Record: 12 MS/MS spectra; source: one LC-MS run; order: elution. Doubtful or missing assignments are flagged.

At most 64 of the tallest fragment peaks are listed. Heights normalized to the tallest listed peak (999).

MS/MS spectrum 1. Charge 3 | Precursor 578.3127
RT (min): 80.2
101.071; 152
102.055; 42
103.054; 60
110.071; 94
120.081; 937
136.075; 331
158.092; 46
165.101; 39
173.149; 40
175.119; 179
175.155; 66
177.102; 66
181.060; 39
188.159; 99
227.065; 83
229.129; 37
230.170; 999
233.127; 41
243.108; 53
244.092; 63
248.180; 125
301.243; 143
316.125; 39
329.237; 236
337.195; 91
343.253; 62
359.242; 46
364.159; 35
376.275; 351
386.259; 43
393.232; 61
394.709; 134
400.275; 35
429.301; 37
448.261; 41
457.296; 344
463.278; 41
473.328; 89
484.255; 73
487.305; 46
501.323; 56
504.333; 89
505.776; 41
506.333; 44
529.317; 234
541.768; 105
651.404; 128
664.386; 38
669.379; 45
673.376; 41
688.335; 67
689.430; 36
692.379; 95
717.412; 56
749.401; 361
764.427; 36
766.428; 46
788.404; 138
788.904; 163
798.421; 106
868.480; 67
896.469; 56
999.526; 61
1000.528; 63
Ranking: {"(+229.16)-VQPYLDDFQK(+229.16) and a sodium ion in place of a proton (+21.982 Da), position not fixed by the fragments": "strong"}
Protein match: Apolipoprotein A-I (APOA1, A0ABI7YH13); Species: Felis catus
Fragment assignments:
101.071 → imm. Q
120.081 → imm. F
136.075 → imm. Y
230.170 → whole tag
301.243 → a1
329.237 → b1
376.275 → y1
394.709 → y4^2+
429.301 → a2
457.296 → b2
487.305 → y2-NH3
504.333 → y2
651.404 → y3
717.412 → b4
788.404 → y4

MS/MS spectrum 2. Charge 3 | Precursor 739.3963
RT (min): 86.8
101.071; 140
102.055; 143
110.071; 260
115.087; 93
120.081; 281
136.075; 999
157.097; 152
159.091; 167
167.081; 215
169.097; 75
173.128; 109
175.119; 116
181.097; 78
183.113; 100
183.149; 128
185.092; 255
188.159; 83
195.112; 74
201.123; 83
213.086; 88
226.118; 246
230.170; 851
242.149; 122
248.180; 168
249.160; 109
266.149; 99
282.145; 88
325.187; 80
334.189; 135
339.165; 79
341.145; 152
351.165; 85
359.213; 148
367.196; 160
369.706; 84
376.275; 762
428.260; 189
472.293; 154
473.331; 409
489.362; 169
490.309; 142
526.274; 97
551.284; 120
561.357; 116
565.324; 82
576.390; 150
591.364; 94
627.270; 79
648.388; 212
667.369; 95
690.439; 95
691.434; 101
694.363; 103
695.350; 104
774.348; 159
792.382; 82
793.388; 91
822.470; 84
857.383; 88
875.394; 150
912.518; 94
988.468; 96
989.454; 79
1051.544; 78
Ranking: {"(+229.16)-DDAENTLYLQMNSLK(+229.16) with an M+3 precursor": "strong"}
Matched intensity: 36%; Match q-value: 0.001; Protein match: IgH variable region (A0A291NGV1); Species: Felis catus; Order not fixed by the main ion series: D1-N5, Y8-M11
Fragment assignments:
101.071 → imm. Q
102.055 → imm. E
136.075 → imm. Y
230.170 → whole tag
376.275 → y1
489.362 → y2
576.390 → y3
690.439 → y4
774.348 → b5
857.383 → b6-H2O
875.394 → b6
988.468 → b7

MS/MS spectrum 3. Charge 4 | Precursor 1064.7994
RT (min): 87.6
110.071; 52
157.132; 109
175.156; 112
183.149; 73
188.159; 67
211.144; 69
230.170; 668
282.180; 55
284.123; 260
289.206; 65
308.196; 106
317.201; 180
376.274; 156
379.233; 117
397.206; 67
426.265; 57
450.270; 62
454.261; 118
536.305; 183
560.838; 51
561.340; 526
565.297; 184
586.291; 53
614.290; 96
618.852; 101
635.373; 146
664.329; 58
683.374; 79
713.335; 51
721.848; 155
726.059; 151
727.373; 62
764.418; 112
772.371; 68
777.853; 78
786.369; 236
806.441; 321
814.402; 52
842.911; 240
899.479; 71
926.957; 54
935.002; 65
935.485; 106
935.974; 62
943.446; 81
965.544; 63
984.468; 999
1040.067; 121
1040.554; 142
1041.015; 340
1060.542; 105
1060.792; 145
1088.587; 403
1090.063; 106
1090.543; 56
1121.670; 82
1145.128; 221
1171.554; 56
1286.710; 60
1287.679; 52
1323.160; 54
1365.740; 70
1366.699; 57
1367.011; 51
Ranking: {"(+229.16)-SHC(+57.02)ISEVERDELPADLPPLAADFVEDK(+229.16)EVC(+57.02)K(+229.16)": "moderate"}
Fragment assignments:
110.071 → imm. H
183.149 → int LP-CO
211.144 → int LP
230.170 → whole tag
282.180 → int LPA
284.123 → int PAD
289.206 → a1
308.196 → int LPP
317.201 → b1
376.274 → y1
379.233 → int PPLA
397.206 → int LPAD
426.265 → a2
450.270 → int PPLAA
454.261 → b2
536.305 → y2
561.340 → y5^2+
565.297 → int PPLAAD
614.290 → b3
618.852 → y6^2+
635.373 → y3
664.329 → b9^2+
683.374 → y7^2+
713.335 → b10-NH3^2+
721.848 → b10^2+
726.059 → y15^3+
727.373 → b4
764.418 → y4
777.853 → b11-NH3^2+
786.369 → b11^2+
806.441 → y9^2+
814.402 → b5
842.911 → b12^2+
899.479 → y11^2+
926.957 → b14^2+
935.002 → y12^2+
943.446 → b6
984.468 → b15^2+
1040.067 → y14^2+
1041.015 → b16^2+
1060.542 → prec-NH3^4+
1060.792 → prec-NH3^4+ M+1
1088.587 → y15^2+
1121.670 → y5
1145.128 → y16^2+
1171.554 → b8
1323.160 → b22^2+
1365.740 → y7

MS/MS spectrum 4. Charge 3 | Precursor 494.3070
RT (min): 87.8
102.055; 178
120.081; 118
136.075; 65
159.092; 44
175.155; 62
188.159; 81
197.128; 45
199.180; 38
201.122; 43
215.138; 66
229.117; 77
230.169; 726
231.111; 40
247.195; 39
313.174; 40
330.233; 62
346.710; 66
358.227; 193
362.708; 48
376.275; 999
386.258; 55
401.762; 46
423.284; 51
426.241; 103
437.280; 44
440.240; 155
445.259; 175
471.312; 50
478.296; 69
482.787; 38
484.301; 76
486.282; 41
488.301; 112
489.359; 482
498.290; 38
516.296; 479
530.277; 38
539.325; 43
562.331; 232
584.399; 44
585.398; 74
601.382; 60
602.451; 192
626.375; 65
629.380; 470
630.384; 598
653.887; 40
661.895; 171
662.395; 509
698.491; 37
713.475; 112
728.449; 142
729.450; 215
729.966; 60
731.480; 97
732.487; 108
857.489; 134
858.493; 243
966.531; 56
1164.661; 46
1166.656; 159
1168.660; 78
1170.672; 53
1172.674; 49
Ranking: {"(+229.16)-QSALVELLK(+229.16) + a sodium ion in place of a proton (+21.982 Da) (site open)": "strong"}
Protein match: Albumin (ALB, P49064); Species: Felis catus
Fragment assignments:
230.169 → whole tag
330.233 → a1
358.227 → b1
376.275 → y1
445.259 → b2
488.301 → prec-H2O^3+
489.359 → y2
498.290 → b3-H2O
516.296 → b3
601.382 → a4
629.380 → b4
728.449 → b5

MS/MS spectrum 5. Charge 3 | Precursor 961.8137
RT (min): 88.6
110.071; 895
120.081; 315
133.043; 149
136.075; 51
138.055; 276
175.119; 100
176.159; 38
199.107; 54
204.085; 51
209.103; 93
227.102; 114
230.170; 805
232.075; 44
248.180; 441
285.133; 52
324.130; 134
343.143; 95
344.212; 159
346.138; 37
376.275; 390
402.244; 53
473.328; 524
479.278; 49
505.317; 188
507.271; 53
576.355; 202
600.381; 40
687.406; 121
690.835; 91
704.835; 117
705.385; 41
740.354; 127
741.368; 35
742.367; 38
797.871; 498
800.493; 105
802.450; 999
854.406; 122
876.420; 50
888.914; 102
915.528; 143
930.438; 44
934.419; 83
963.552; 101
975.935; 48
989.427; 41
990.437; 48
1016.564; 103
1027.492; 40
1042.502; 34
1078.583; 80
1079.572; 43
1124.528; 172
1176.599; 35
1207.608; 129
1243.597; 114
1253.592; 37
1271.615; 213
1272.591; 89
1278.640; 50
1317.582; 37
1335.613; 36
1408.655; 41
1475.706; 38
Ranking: {"(+229.16)-EFS(-18.01)AETFTFHADLC(+57.02)TLPEAEK(+229.16)": "very weak", "(+229.16)-EFSAET(-18.01)FTFHADLC(+57.02)TLPEAEK(+229.16)": "very weak", "(+229.16)-EFSAETFT(-18.01)FHADLC(+57.02)TLPEAEK(+229.16)": "very weak", "(+229.16)-E(-18.01)FSAETFTFHADLC(+57.02)TLPEAEK(+229.16)": "very weak"}
Too few site-determining ions to place the modification firmly.
Fragment assignments, taking the likeliest candidate:
110.071 → imm. H
120.081 → imm. F
133.043 → imm. C(cam)
199.107 → int PE-CO
209.103 → int HA
227.102 → int PE
230.170 → whole tag
285.133 → int FH
324.130 → int HAD
376.275 → y1
505.317 → y2
576.355 → y3
704.835 → b10^2+
705.385 → y4
740.354 → b11^2+
797.871 → b12^2+
802.450 → y5
854.406 → b13^2+
876.420 → b6
915.528 → y6
934.419 → b14^2+
975.935 → b15-H2O^2+
1016.564 → y7
1124.528 → b8
1176.599 → y8
1253.592 → b9-H2O
1271.615 → b9
1408.655 → b10

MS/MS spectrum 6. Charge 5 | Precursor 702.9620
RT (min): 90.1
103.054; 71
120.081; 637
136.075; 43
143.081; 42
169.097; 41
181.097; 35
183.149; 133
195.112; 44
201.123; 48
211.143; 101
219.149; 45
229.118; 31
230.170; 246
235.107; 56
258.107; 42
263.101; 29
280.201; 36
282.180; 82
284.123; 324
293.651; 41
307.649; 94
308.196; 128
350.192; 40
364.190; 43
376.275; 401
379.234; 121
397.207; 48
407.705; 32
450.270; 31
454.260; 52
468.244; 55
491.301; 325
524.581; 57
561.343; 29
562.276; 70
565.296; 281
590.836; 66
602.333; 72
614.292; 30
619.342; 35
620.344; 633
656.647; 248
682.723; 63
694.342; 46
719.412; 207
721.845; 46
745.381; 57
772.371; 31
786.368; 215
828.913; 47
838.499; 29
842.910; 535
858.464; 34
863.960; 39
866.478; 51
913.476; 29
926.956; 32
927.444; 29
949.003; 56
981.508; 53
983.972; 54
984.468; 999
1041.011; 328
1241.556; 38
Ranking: {"(+229.16)-SHC(+57.02)ISEVERDELPADLPPLAADFVEDK(+229.16)": "moderate"}
Fragment assignments:
120.081 → imm. F
143.081 → int AA
169.097 → int PA
183.149 → int LP-CO
195.112 → int PP
201.123 → int IS
211.143 → int LP
229.118 → int EV
230.170 → whole tag
235.107 → int DF-CO
258.107 → int AAD
263.101 → int DF
282.180 → int LPA
284.123 → int PAD
307.649 → b3^2+
308.196 → int LPP
364.190 → b4^2+
376.275 → y1
379.234 → int PPLA
397.207 → int LPAD
407.705 → b5^2+
450.270 → int PPLAA
454.260 → b2
468.244 → int PLAAD
491.301 → y2
524.581 → b11^3+
562.276 → b12^3+
565.296 → int PPLAAD
602.333 → y3-H2O
614.292 → b3
620.344 → y3
656.647 → b15^3+
694.342 → b16^3+
719.412 → y4
721.845 → b10^2+
786.368 → b11^2+
842.910 → b12^2+
866.478 → y5
926.956 → b14^2+
981.508 → y6
984.468 → b15^2+
1041.011 → b16^2+

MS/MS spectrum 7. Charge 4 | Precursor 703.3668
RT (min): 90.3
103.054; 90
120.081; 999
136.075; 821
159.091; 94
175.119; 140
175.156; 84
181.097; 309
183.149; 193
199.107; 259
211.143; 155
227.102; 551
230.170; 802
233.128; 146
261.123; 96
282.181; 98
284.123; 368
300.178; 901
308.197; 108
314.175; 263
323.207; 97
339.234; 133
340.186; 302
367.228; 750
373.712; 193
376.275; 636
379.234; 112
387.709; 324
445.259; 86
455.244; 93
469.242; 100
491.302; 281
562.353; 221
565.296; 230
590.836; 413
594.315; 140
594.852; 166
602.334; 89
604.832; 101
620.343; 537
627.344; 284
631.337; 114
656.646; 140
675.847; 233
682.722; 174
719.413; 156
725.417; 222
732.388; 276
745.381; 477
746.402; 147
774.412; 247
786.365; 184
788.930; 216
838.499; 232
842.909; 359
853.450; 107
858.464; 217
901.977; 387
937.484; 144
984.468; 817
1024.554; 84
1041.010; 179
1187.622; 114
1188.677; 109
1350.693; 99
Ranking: {"(+229.16)-HPYFYAPELLYYAEEYK(+229.16)GV": "very strong"}
Matched intensity: 40%; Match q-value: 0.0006; Protein match: Albumin (ALB, P49064); Species: Felis catus; Order not fixed by the main ion series: P2-Y3, A13-V19
Fragment assignments:
120.081 → imm. F
136.075 → imm. Y
230.170 → whole tag
314.175 → b3^2+
339.234 → a1
340.186 → int PEL
367.228 → b1
387.709 → b4^2+
469.242 → b5^2+
594.315 → y8^2+
627.344 → b3
675.847 → y9^2+
732.388 → y10^2+
774.412 → b4
788.930 → y11^2+
853.450 → y12^2+
901.977 → y13^2+
937.484 → b5
1024.554 → y7
1187.622 → y8
1350.693 → y9

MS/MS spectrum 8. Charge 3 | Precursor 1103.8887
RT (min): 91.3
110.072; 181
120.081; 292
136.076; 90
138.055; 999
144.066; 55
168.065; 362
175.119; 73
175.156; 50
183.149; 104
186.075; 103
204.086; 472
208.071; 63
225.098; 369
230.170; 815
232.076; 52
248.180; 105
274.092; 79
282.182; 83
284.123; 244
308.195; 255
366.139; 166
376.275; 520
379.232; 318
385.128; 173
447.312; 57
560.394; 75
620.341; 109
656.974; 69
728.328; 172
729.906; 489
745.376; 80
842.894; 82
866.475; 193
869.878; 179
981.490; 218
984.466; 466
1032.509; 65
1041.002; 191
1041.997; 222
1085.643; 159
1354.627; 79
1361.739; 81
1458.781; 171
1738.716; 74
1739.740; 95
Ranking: {"SHC(+57.02)ISEVERDELPADLPPLAVDFVEDK(+229.16)": "strong"}
Matched intensity: 52%; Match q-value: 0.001; Protein match: Albumin (ALB, P49064); Species: Felis catus; Order not fixed by the main ion series: S1-H2, I4-L12, P13-D15, P18-V21, F23-V24, E25-D26
Fragment assignments:
110.072 → imm. H
120.081 → imm. F
225.098 → b2
230.170 → whole tag
282.182 → int LPA
284.123 → b5-H2O^2+
308.195 → int LPP
376.275 → y1
379.232 → int PPLA
385.128 → b3
620.341 → y3
728.328 → b12^2+
729.906 → y11^2+
866.475 → y5
869.878 → b15^2+
981.490 → y6
1361.739 → y10
1458.781 → y11

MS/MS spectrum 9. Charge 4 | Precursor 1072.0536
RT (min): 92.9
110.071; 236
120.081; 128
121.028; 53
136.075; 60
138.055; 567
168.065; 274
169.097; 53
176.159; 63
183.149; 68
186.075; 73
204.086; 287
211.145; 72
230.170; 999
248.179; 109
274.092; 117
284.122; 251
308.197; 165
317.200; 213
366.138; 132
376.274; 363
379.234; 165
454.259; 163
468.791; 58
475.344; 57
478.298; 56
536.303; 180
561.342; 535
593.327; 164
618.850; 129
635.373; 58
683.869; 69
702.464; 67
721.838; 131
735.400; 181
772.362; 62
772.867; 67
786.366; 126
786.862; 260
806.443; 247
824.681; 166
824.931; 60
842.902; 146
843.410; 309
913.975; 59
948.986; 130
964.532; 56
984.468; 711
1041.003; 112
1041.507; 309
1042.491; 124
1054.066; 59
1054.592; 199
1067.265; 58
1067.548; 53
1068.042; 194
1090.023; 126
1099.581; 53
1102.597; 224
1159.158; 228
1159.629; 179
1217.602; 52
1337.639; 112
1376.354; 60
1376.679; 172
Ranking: {"(+229.16)-SHC(+57.02)ISEVERDELPADLPPLAVDFVEDK(+229.16)EVC(+57.02)K(+229.16) with an M+1 precursor": "very weak"}
Fragment assignments:
110.071 → imm. H
120.081 → imm. F
230.170 → whole tag
284.122 → int PAD
308.197 → int LPP
317.200 → b1
376.274 → y1
379.234 → int PPLA
454.259 → b2
478.298 → int PPLAV
536.303 → y2
561.342 → y5^2+
593.327 → int PPLAVD
618.850 → y6^2+
635.373 → y3
721.838 → b10^2+
735.400 → y15^3+
786.366 → b11^2+
786.862 → b11^2+ M+1
806.443 → y9^2+
842.902 → b12^2+
843.410 → b12^2+ M+1
984.468 → b15^2+
1041.003 → b16^2+
1041.507 → b16^2+ M+1
1054.066 → y14^2+
1067.548 → prec-NH3^4+
1102.597 → y15^2+
1159.158 → y16^2+

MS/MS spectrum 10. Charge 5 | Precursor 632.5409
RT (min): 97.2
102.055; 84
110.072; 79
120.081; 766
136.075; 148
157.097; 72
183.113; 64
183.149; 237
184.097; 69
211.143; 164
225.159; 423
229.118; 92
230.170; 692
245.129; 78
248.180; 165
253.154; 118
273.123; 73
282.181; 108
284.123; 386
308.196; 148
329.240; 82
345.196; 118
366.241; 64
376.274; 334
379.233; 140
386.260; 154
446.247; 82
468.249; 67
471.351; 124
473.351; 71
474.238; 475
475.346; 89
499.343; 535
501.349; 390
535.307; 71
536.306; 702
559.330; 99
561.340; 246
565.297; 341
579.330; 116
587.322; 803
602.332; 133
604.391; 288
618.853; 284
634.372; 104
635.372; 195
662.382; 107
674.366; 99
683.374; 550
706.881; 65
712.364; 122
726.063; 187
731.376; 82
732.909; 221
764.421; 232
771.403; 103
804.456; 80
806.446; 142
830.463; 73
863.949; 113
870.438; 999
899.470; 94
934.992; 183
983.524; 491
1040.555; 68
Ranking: {"(+229.16)-DELPADLPPLAADFVEDK(+229.16)EVC(+57.02)K(+229.16)": "moderate"}
Fragment assignments:
102.055 → imm. E
120.081 → imm. F
183.149 → int LP-CO
211.143 → int LP
229.118 → int DL
230.170 → whole tag
282.181 → int LPA
284.123 → int PAD
308.196 → int LPP
345.196 → b1
376.274 → y1
379.233 → int PPLA
446.247 → a2
474.238 → b2
536.306 → y2
559.330 → a3
561.340 → y5^2+
565.297 → int PPLAAD
587.322 → b3
602.332 → int EDK(+229.16)
618.853 → y6^2+
635.372 → y3
674.366 → y7-H2O^2+
683.374 → y7^2+
726.063 → y15^3+
731.376 → int EDK(+229.16)E
732.909 → y8^2+
764.421 → y4
806.446 → y9^2+
863.949 → y10^2+
870.438 → b6
899.470 → y11^2+
934.992 → y12^2+
983.524 → b7

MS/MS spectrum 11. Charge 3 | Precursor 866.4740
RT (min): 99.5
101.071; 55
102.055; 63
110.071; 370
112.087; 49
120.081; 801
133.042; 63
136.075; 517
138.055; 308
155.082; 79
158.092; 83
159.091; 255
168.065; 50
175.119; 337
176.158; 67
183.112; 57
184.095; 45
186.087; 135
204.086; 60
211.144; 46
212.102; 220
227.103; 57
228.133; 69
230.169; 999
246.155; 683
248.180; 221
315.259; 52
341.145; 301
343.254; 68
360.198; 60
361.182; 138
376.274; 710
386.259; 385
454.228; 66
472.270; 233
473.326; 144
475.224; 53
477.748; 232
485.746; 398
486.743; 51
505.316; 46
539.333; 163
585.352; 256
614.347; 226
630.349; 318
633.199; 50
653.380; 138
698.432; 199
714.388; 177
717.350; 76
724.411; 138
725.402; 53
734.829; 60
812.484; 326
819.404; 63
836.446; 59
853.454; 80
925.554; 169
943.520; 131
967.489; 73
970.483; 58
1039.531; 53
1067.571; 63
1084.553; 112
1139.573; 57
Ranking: {"(+229.16)-NQILNLTTDNANILLQIDN(+0.98)AR": "very weak"}
Fragment assignments:
101.071 → imm. Q
112.087 → imm. R-NH3
158.092 → y1-NH3
175.119 → y1
230.169 → whole tag
246.155 → y2
361.182 → y3
472.270 → b2
585.352 → b3
698.432 → b4
717.350 → y6
812.484 → b5
925.554 → b6
943.520 → y8

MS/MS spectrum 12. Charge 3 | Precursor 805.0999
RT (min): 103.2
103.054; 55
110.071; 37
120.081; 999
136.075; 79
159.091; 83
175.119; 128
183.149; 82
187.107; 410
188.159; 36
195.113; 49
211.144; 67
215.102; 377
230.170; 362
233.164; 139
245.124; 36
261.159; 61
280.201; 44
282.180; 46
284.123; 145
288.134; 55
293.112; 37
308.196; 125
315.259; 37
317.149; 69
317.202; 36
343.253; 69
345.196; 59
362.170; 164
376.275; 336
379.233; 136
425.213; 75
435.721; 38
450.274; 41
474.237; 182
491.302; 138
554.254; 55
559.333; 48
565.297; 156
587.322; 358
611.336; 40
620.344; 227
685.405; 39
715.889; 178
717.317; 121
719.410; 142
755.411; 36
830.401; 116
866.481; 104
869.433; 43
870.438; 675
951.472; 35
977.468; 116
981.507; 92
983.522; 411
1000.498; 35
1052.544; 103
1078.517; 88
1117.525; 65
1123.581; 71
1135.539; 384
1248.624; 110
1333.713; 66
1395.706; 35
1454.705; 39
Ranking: {"(+229.16)-DELPADLPPLAADFVEDK(+229.16)": "moderate"}
Fragment assignments:
120.081 → imm. F
183.149 → int LP-CO
195.113 → int PP
211.144 → int LP
230.170 → whole tag
282.180 → int LPA
284.123 → int PAD
308.196 → int LPP
317.202 → a1
345.196 → b1
362.170 → int DFV
376.275 → y1
379.233 → int PPLA
474.237 → b2
491.302 → y2
559.333 → a3
565.297 → int PPLAAD
587.322 → b3
620.344 → y3
715.889 → y11^2+
719.410 → y4
755.411 → b5
866.481 → y5
870.438 → b6
981.507 → y6
983.522 → b7
1052.544 → y7
1123.581 → y8
1333.713 → y10

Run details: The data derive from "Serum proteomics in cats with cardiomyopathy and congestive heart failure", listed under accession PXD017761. The sample analysed here came from Felis catus. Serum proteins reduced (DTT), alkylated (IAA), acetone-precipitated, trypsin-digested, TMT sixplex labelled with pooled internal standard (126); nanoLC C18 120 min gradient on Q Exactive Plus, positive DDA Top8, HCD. Sample details: material: serum. Enzyme: trypsin.